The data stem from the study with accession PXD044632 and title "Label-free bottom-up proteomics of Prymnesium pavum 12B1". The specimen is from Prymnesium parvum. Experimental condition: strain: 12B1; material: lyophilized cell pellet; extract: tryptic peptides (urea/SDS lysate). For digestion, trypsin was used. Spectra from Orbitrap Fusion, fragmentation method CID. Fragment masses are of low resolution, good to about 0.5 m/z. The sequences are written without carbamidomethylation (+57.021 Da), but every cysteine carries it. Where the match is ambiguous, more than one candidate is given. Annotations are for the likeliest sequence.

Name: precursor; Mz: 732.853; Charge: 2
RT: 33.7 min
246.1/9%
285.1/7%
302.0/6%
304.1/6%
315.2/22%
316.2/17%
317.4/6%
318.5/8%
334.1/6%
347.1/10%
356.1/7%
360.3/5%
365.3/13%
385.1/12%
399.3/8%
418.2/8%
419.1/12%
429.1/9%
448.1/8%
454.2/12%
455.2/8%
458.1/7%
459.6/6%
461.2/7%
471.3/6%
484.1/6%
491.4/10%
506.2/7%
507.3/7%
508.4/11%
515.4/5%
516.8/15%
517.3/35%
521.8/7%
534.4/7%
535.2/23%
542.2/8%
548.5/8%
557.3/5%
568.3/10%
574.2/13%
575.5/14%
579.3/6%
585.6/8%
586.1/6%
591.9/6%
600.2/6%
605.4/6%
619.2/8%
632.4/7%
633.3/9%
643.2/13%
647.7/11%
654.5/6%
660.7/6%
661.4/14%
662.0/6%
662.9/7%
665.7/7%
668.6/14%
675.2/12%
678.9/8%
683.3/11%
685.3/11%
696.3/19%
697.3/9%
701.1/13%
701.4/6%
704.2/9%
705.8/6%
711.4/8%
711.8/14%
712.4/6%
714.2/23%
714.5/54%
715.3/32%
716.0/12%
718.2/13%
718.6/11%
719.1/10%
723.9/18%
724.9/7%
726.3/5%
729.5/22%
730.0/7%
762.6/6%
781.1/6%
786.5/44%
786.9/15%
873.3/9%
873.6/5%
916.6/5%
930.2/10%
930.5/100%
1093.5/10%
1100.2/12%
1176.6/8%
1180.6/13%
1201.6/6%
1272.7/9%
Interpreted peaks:
246.1  y2
285.1  b3
347.1  y3
365.3  y7++
448.1  y4
507.3  a5
517.3  b5-H2O
535.2  y5 or b5
574.2  b6-H2O
632.4  y6
661.4  b7-H2O
711.4  y7-H2O
723.9  prec-H2O++
729.5  y7
786.5  y8
873.6  y9
930.5  y10
1093.5  y11
1180.6  y12
1201.6  b13-H2O
1272.7  b14-H2O
Peptide: AVNSYGSGPPSTTAR
Confidence in the match: confident, 99%
Alternative assignments: none found
Matched intensity: 33% | Bond coverage: 10 of 14 | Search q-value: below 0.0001 | From protein: Fibronectin type-III domain-containing protein (AB1Y20_005573, A0AB34J559) | Residues: 717-731 | Measured neutral mass: 1463.691 Da | Residues the ladder does not order: A1-N3, P10-S11, A14-R15